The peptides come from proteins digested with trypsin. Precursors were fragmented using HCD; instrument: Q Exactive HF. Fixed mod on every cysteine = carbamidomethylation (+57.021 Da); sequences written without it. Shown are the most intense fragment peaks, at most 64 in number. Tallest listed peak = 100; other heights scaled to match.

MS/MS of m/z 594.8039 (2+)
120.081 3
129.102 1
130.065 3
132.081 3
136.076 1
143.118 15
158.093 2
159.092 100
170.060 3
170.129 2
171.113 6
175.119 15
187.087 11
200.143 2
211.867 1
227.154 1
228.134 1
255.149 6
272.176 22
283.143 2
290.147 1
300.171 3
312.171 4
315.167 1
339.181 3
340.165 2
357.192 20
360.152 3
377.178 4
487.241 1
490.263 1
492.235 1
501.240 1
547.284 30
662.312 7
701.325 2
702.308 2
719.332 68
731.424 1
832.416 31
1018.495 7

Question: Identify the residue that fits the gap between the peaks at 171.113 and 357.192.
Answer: Observed difference: 186.079. Matching residue: tryptophan (W). Residue mass: 186.079.

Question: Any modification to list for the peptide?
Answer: No, there is none to report.

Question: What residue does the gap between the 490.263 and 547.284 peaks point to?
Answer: The residue mass of glycine (G) is 57.021, which matches the gap of 57.021.

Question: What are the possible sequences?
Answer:
#1 GLWIGDGLSDR (almost certain)

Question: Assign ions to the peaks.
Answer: a2 = 143.118, y1-NH3 = 158.093, imm W = 159.092, b2 = 171.113, y1 = 175.119, int. LW-CO = 272.176, y2 = 290.147, int. LW = 300.171, b3-H2O = 339.181, b3 = 357.192, y3-NH3 = 360.152, y3 = 377.178, y4 = 490.263, y9-NH3^2 = 501.240, y5 = 547.284, y6 = 662.312, y7-H2O = 701.325, y7-NH3 = 702.308, y7 = 719.332, y8 = 832.416, y9 = 1018.495